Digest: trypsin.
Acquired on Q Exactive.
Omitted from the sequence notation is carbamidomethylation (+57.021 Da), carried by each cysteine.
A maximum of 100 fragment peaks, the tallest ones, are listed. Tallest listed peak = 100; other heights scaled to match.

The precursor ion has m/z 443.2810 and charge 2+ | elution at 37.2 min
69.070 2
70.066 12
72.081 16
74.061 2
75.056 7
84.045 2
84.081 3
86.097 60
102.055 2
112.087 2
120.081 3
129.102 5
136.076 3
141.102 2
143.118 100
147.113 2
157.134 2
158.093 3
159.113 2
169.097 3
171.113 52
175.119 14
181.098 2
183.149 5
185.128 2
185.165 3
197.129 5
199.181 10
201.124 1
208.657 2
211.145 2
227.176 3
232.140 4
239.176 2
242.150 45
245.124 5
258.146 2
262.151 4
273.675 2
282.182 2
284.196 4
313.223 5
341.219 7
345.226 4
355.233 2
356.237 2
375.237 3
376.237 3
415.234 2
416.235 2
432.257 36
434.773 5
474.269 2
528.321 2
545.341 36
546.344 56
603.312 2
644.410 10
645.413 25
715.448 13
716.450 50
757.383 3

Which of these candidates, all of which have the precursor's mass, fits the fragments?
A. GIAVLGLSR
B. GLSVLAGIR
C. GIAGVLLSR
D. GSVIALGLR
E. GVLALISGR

Answer: A

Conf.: 99%
Matched peaks:
m/z 143.118: a2+
m/z 86.097: immonium L/I
m/z 171.113: b2+
m/z 242.150: b3+
m/z 432.257: y4+
m/z 545.341: y5+
m/z 72.081: immonium V
m/z 175.119: y1+
m/z 715.448: y7+
m/z 644.410: y6+
m/z 341.219: b4+
m/z 313.223: a4+
m/z 245.124: y2-NH3+
m/z 284.196: IAV internal
m/z 262.151: y2+
m/z 158.093: y1-NH3+
m/z 375.237: y3+
m/z 185.128: IA internal
m/z 258.146: GLS internal
m/z 415.234: y4-NH3+
m/z 157.134: IA-CO internal
m/z 112.087: immonium R-NH3
m/z 201.124: LS internal